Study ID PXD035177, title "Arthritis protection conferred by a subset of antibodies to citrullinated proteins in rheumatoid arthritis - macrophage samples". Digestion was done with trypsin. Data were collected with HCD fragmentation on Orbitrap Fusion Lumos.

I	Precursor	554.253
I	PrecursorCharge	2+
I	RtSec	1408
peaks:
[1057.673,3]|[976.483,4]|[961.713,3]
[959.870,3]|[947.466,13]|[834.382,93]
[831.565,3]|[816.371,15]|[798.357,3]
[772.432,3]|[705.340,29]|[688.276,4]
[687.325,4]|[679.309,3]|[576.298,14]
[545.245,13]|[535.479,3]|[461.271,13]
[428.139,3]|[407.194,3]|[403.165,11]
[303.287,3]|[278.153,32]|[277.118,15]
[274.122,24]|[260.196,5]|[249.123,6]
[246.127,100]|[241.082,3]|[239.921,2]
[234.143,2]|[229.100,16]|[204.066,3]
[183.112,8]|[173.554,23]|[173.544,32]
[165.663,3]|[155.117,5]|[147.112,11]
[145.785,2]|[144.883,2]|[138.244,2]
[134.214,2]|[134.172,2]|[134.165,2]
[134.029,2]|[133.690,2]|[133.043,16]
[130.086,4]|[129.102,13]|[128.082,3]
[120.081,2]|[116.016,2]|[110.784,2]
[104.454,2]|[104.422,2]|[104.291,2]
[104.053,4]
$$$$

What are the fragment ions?
- y(1) +K, 147.112
- y(2) +L, 260.196
- y(4) +SN, 461.271
- y(5) +D, 576.298
- y(6) +E, 705.340
- y(7) +E, 834.382
- y(8) +L, 947.466
- b(2) +C[Carbamidomethyl]L, 274.122
- b(3) +E, 403.165
- y(1)-18, 129.102
- y(1)-17, 130.086
- y(6)-18, 687.325
- y(7)-18, 816.371
- a(1), 133.043
- a(2), 246.127
- precursor-18(2+), 545.245

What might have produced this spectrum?
C[Carbamidomethyl]LEEDSNLK
Confidence: 99%
Lower-ranked matches: -

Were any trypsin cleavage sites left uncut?
Missed sites: 0.